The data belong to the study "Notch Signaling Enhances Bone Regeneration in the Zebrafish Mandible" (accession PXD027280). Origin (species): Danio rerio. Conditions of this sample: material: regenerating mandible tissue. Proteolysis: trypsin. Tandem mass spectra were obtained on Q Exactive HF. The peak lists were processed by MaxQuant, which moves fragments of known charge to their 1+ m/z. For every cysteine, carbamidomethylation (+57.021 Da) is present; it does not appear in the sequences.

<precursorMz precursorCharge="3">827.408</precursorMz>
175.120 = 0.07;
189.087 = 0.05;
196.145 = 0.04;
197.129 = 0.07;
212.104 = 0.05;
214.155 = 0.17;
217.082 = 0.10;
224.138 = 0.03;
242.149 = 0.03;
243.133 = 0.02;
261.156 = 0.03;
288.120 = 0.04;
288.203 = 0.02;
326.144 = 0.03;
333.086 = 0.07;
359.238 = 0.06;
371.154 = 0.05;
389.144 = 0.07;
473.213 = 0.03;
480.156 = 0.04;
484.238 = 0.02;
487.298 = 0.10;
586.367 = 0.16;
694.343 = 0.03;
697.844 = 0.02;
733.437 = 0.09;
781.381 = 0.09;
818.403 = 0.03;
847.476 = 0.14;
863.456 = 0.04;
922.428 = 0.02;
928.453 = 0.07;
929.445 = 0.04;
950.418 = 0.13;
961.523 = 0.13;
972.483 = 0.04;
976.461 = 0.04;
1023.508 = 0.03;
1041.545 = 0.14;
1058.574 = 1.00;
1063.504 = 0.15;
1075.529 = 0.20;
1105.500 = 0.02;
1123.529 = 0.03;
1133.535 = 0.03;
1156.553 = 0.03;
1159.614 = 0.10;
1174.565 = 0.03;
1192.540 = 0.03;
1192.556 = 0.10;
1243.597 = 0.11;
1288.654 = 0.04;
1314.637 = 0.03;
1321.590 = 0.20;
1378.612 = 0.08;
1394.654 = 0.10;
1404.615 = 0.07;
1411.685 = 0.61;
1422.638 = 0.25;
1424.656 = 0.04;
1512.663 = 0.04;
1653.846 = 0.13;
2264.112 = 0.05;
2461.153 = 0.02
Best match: SEAFTREELEETPNNFVQAIR
Probability: 99%
Theoretical neutral mass: 2479.1979 Da; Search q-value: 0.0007; Protein: Uncharacterized protein isoform X1 (si:rp71-15k1.1, A0AC58HXE2)
Assignments:
175.120: y1+
189.087: a2+
212.104: internal PN
217.082: b2+
243.133: internal EL
288.120: b3+
288.203: y2+
326.144: internal PNN
359.238: y3+
473.213: internal PNNF
487.298: y4+
586.367: y5+
733.437: y6+
847.476: y7+
922.428: a8+
950.418: b8+
961.523: y8+
1023.508: y17++
1041.545: y9-NH3+
1058.574: y9+
1063.504: b9+
1159.614: y10+
1192.556: b10+
1288.654: y11+
1321.590: b11+
1404.615: b12-H2O+
1422.638: b12+
2264.112: y19+